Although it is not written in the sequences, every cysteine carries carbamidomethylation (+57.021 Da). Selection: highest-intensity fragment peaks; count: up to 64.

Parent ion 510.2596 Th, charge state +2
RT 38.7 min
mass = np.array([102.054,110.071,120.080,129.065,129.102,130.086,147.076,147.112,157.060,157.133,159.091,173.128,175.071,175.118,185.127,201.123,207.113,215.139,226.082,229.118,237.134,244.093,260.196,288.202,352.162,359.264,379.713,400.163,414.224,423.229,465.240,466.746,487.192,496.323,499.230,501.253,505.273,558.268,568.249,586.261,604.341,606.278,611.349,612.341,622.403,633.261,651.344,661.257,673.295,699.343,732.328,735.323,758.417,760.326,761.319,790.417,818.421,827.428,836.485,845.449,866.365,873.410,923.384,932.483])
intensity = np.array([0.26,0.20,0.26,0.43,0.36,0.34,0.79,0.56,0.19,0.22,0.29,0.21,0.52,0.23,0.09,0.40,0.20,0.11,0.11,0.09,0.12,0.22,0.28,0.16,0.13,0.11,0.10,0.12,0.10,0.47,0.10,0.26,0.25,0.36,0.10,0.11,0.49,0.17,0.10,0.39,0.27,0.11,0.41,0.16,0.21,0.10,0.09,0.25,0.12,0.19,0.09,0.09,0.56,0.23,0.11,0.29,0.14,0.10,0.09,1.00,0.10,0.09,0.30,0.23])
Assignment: SSSFDHVIK
How sure: 99%
Modifications: none
Elemental formula: C45H70N12O15
Calculated monoisotopic mass: 1018.5084 Da
Precursor error: -3.6 ppm
Intensity explained: 58%
Protein's organism: Homo sapiens
Annotated peaks:
ion	m/z
y7+	845.449
a2+	147.076
y6+	758.417
y1+	147.112
b2+	175.071
y7++	423.229
y5+	611.349
y4+	496.323
y1-H2O+	129.102
y1-NH3+	130.086
y2+	260.196
imm. F	120.080
y8++	466.746
int. SFDH	487.192
b6+	661.257
y8+	932.483
b7+	760.326
b3-H2O+	244.093
imm. H	110.071
b2-H2O+	157.060
int. DHV	352.162
int. HV	237.134
int. FDH	400.163
y3+	359.264
p-H2O++	501.253
int. FDHV	499.230
a6+	633.261
y7-H2O++	414.224
y6++	379.713
b8+	873.410
a7+	732.328

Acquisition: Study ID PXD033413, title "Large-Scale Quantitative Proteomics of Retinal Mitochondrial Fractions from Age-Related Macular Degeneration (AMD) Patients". The sample was taken from Homo sapiens. Sample conditions: material: retinal pigment epithelium, organelle-enriched fraction; clinical group: early AMD (Minnesota Grading System stage 2). The protease used was trypsin. MS instrument: Orbitrap Fusion Lumos.